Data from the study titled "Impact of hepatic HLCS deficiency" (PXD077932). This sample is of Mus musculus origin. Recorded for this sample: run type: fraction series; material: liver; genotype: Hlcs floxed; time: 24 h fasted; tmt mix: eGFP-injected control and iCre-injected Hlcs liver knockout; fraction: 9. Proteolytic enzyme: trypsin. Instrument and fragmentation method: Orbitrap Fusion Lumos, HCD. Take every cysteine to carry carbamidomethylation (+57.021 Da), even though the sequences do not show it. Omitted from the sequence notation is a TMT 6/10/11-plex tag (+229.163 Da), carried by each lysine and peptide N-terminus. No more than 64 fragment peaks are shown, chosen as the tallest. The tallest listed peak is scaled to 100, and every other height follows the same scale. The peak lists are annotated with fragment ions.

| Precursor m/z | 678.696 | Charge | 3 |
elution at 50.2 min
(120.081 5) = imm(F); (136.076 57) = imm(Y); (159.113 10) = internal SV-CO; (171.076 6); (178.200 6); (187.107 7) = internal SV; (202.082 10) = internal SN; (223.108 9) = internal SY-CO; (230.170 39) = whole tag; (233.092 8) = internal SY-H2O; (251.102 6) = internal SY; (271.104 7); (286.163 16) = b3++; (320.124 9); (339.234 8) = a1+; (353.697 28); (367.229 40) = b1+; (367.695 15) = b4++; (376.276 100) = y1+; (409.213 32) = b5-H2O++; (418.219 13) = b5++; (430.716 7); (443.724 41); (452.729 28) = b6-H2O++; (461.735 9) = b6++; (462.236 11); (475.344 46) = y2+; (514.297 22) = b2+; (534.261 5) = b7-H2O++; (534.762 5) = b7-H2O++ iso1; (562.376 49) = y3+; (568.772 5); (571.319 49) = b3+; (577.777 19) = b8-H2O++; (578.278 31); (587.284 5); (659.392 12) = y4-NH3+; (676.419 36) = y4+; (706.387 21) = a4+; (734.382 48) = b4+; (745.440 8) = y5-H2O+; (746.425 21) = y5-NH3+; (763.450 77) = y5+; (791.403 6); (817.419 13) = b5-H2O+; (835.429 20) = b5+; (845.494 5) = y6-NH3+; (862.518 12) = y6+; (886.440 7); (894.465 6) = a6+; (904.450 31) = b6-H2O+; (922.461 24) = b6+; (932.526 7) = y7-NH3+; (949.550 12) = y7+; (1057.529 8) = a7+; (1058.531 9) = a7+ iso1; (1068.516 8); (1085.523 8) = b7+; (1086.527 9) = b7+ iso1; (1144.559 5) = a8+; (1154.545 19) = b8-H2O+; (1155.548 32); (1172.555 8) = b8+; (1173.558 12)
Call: HFGYTSYSVSNSVK, probability 99%
Calculated mass: 2033.0624 Da
Bond coverage: 13 of 13
Protein match: Cathepsin B (Ctsb, P10605)
Organism: Mus musculus